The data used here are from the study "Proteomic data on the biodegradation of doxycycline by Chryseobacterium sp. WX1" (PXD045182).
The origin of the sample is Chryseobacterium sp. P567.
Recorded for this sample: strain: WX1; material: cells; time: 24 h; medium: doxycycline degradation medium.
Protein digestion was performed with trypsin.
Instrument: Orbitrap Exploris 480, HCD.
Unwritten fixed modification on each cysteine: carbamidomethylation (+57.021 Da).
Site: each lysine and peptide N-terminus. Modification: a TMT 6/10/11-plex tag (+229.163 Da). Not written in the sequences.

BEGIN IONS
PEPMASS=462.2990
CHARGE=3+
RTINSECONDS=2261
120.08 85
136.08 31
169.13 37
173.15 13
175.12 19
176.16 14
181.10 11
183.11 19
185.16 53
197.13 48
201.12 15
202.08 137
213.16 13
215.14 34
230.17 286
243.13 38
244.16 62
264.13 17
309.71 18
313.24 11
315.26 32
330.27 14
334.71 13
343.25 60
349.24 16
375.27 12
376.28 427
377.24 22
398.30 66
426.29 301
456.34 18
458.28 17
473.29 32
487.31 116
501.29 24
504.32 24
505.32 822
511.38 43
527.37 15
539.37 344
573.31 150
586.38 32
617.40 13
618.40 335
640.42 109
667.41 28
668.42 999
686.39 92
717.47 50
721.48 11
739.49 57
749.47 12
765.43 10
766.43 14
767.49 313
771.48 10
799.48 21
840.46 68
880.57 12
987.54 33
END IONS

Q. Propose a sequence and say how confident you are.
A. PVLEVIEK
How sure: near certain, 99%

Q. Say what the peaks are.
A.
internal VL-CO	185.16
internal VL	213.16
internal LE-CO	215.14
tag ion	230.17
internal LE	243.13
y2-H2O²⁺	244.16
y3²⁺	309.71
y1	376.28
a2	398.30
b2	426.29
y2-H2O	487.31
y2	505.32
a3	511.38
b3	539.37
y3	618.40
a4	640.42
b4	668.42
y4	717.47
a5	739.49
b5	767.49
b6	880.57

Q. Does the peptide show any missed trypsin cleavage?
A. Zero missed sites.

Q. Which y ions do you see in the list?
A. y1, y2, y3 and y4.

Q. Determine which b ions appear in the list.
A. b2, b3, b4, b5 and b6.